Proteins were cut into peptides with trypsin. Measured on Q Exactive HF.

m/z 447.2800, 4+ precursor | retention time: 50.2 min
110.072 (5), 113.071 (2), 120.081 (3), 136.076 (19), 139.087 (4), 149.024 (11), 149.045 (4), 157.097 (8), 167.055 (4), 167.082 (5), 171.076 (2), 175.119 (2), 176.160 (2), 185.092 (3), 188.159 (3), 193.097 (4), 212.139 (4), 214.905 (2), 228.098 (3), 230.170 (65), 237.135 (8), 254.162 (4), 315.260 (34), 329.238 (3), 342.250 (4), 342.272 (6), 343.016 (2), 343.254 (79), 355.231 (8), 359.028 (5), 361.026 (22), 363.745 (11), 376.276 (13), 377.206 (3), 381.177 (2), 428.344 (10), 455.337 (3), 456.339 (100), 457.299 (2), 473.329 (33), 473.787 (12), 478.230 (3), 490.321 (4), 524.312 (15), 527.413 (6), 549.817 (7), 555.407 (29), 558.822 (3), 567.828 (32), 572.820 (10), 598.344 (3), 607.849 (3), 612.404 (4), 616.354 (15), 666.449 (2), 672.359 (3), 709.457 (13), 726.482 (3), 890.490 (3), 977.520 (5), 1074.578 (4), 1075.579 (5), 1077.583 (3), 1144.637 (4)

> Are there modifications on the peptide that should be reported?
Yes. What should be reported: a TMT 6/10/11-plex tag on the N-terminus and a TMT 6/10/11-plex tag on K12.

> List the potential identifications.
{"[TMT6plex]-ILVPSTGYPRPK[TMT6plex]": "near certain"}

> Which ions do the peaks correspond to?
y1 at 376.276 | y2 at 473.329 | y4 at 726.482 | y4++ at 363.745 | y6++ at 473.787 | y7++ at 524.312 | y8++ at 567.828 | y9++ at 616.354 | b1 at 343.254 | b2 at 456.339 | b3 at 555.407 | y3-NH3 at 612.404 | y4-NH3 at 709.457 | y4-NH3++ at 355.231 | y8-H2O++ at 558.822 | a1 at 315.260 | a2 at 428.344 | a3 at 527.413 | internal-PS-CO at 157.097 | internal-PS-H2O at 167.082 | internal-PS at 185.092 | internal-PR at 254.162 | immonium Y at 136.076 | cleaved tag at 230.170

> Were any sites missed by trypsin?
None were missed.

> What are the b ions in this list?
b1, b2 and b3.

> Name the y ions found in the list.
y1, y2, y4, y6, y7, y8 and y9.